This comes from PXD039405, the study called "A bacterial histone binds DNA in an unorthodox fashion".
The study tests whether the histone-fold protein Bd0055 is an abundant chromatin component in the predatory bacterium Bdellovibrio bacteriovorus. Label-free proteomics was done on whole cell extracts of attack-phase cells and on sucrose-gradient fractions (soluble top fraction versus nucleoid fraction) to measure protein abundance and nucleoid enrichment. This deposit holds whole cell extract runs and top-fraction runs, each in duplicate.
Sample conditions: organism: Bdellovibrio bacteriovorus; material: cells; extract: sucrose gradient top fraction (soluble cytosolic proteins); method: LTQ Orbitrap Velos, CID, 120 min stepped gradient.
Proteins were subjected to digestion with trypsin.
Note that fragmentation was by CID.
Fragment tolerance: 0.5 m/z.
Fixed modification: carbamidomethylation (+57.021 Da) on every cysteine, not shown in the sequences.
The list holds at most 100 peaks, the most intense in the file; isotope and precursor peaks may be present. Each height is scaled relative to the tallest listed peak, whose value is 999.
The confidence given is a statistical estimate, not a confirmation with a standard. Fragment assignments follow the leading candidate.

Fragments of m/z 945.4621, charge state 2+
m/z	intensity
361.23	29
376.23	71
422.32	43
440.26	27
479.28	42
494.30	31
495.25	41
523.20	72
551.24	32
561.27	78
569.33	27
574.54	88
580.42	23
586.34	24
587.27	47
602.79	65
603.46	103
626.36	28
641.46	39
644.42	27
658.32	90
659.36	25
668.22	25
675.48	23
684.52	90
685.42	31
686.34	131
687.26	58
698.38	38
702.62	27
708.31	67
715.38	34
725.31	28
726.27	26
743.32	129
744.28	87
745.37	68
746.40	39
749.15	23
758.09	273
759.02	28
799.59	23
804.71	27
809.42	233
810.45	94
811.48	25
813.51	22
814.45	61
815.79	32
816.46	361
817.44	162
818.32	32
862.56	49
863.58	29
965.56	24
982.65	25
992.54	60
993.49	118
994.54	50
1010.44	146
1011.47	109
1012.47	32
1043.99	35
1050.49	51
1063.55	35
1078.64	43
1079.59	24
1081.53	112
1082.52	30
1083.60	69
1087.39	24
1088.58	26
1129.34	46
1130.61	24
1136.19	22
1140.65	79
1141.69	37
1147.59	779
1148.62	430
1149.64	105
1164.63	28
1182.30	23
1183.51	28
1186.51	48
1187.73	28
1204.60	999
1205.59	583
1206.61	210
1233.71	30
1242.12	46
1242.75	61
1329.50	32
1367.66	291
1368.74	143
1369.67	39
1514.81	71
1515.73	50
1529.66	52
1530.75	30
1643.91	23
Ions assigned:
361.23 → y_3+ +ADR
561.27 → y_5+ +SL
708.31 → y_6+ +M(ox)
809.42 → y_7+ +T
993.49 → y_9+ +LA
1050.49 → y_10+ +G
1147.59 → y_11+ +P
574.54 → y_11++
1204.60 → y_12+ +G
602.79 → y_12++
1367.66 → y_13+ +Y
684.52 → y_13++
1514.81 → y_14+ +F
758.09 → y_14++
376.23 → b_3+ +FVE
523.20 → b_4+ +F
686.34 → b_5+ +Y
743.32 → b_6+ +G
1010.44 → b_9+ +PGL
1081.53 → b_10+ +A
1529.66 → b_14+
1130.61 → y_11-NH3+
1186.51 → y_12-H2O+
668.22 → b_5-H2O+
725.31 → b_6-H2O+
992.54 → b_9-H2O+
1063.55 → b_10-H2O+
1164.63 → b_11-H2O+
495.25 → a_4+
658.32 → a_5+
715.38 → a_6+
687.26 → b_5+ 13C
810.45 → y_7+ 13C
994.54 → y_9+ 13C
1011.47 → b_9+ 13C
1082.52 → b_10+ 13C
1148.62 → y_11+ 13C
1205.59 → y_12+ 13C
1368.74 → y_13+ 13C
1515.73 → y_14+ 13C
1530.75 → b_14+ 13C
Interpretation: FVEFYGPGLATM(ox)SLADR
Chance of being right: 0.99
Not ruled out: none
Calculated monoisotopic mass: 1888.9029 Da | Backbone bonds with an ion: 11 of 16 | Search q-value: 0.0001 | Protein's organism: Bdellovibrio bacteriovorus